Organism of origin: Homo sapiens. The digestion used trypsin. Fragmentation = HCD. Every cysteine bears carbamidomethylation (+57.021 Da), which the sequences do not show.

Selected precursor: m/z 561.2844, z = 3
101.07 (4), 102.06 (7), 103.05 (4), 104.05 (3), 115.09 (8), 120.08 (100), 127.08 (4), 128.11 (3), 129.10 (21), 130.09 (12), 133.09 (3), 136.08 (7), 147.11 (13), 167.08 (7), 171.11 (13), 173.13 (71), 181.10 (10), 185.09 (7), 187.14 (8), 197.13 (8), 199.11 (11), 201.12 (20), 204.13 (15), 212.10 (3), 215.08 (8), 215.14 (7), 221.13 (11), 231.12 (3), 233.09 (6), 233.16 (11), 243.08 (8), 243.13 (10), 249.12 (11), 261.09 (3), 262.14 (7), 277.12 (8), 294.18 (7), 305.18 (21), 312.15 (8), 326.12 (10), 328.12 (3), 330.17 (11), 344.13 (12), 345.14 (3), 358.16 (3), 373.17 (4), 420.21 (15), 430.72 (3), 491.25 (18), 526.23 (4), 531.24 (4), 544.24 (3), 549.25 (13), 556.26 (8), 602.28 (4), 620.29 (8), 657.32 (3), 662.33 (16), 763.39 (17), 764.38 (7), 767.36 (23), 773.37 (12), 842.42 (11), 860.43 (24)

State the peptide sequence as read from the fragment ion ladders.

The precursor has m/z 561.2844 and charge 3+, which gives a neutral mass of 1680.831 Da.

Stepping through the y ions from the C-terminus, beginning from water plus a proton (19.018):
y1 147.11: +128.09 = K
y2 204.13: +57.02 = G
y3 305.18: +101.05 = T
y4 420.21: +115.03 = D
y5 549.25: +129.04 = E
y6 662.33: +113.08 = L/I
y7 763.39: +101.06 = T
y8 860.43: +97.04 = P
The last y ion falls 821.41 short of MH+, which corresponds to a gap (residues unknown)

Start at 1.007 (a proton) and follow the b series from the N-terminus:
b2 201.12: +200.11 = possibly L/I + S, or T + V
b3 330.17: +129.05 = E

From b 330.17, y 860.43 and the neutral mass: 492.25 = a gap (residues unknown)

Together the steps give [200.11]E[492.25]PTLEDTGK, with each open stretch written as its mass. L is written for L/I.

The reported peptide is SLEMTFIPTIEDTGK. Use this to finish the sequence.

Gap 200.11 -> SL (200.116)
Gap 492.25 -> MTFI (492.241)
Its calculated mass is 1680.828 Da, and the precursor gives 1680.831.

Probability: 99%
Marked peaks: 102.06 = immonium E, 104.05 = immonium M, 120.08 = immonium F, 129.10 = y1-H2O, 130.09 = y1-NH3, 147.11 = y1, 171.11 = internal PT-CO, 173.13 = a2, 181.10 = internal PT-H2O, 187.14 = internal TI-CO, 197.13 = internal TI-H2O, 199.11 = internal PT, 201.12 = b2, 204.13 = y2, 215.08 = internal MT-H2O, 215.14 = internal TI, 221.13 = internal TF-CO, 231.12 = internal TF-H2O, 233.09 = internal MT, 243.08 = internal EM-H2O, 243.13 = internal LE, 249.12 = internal TF, 261.09 = internal EM, 305.18 = y3, 312.15 = b3-H2O, 330.17 = b3, 358.16 = internal IED, 420.21 = y4, 430.72 = y8(2+), 531.24 = y5-H2O, 544.24 = b5-H2O, 549.25 = y5, 556.26 = internal PTIED, 662.33 = y6, 763.39 = y7, 842.42 = y8-H2O, 860.43 = y8